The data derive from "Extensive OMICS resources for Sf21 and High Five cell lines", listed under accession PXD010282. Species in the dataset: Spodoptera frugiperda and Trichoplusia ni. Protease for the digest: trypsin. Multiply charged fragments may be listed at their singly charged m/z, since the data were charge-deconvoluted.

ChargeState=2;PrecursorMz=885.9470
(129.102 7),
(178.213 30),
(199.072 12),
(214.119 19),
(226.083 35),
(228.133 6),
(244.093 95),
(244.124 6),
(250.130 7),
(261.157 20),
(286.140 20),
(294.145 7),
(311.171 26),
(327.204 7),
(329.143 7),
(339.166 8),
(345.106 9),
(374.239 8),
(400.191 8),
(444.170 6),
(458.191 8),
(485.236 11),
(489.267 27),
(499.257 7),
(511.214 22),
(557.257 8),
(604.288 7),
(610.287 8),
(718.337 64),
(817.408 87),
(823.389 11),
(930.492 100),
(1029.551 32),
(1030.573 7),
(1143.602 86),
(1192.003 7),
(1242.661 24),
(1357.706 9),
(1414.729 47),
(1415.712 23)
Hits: {"ENIGDVNVIVNDDLNK": "99%"}
PTMs: none
Formula: C74H123N21O29
Share of listed intensity explained: 83%
Backbone bonds with an ion: 13 of 15
Order taken from the database: E1-N2, N15-K16
Labelled peaks: 261.157: y2, 374.239: y3, 489.267: y4, 604.288: y5, 718.337: y6, 817.408: y7, 930.492: y8, 1029.551: y9, 1143.602: y10, 1242.661: y11, 1357.706: y12, 1414.729: y13, 244.093: b2, 129.102: y1-H2O, 226.083: b2-H2O, 339.166: b3-H2O, 511.214: b5-H2O, 610.287: b6-H2O, 823.389: b8-H2O, 214.119: int VN, 228.133: int NI, 286.140: int IGD, 327.204: int NVI, 329.143: int DVN, 345.106: int NDD, 444.170: int VNDD, 458.191: int NDDL